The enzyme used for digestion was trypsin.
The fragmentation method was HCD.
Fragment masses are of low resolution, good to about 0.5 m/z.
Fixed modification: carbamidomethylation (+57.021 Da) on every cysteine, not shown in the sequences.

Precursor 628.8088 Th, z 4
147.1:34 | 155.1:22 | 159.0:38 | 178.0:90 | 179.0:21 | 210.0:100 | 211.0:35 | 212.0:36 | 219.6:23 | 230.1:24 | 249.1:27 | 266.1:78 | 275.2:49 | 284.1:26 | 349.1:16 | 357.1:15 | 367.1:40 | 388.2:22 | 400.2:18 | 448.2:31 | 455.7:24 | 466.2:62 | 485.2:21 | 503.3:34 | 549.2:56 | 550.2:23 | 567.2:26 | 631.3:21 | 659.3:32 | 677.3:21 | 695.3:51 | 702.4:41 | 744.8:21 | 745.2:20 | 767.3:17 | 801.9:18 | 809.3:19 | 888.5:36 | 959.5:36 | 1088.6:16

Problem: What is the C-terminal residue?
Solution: Lysine (K)

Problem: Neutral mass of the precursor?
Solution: Applying (m/z − 1.00728) × 4 yields 2511.206 Da.

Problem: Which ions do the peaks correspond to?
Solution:
- y1, 147.1
- y2, 275.2
- y3, 388.2
- y4, 503.3
- y5, 631.3
- y6, 702.4
- y7, 888.5
- y8, 959.5
- y9, 1088.6
- y11^2, 659.3
- y13^2, 744.8
- y14^2, 801.9
- b2, 266.1
- b3, 367.1
- b4, 466.2
- b5, 567.2
- b5^2, 284.1
- b6, 695.3
- b7, 809.3
- b8^2, 455.7
- y4-H2O, 485.2
- b2-NH3, 249.1
- b3-H2O, 349.1
- b4-H2O, 448.2
- b6-H2O, 677.3
- imm. W, 159.0

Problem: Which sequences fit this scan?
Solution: HQTVTQNTNGNNDEAWAKDLKK
Posterior probability: 0.99

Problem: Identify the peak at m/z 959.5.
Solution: You are looking at y8 at m/z 959.5, which corresponds to the last 8 residues (AWAKDLKK), charge 1+.

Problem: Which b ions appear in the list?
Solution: b2, b3, b4, b5, b6, b7 and b8.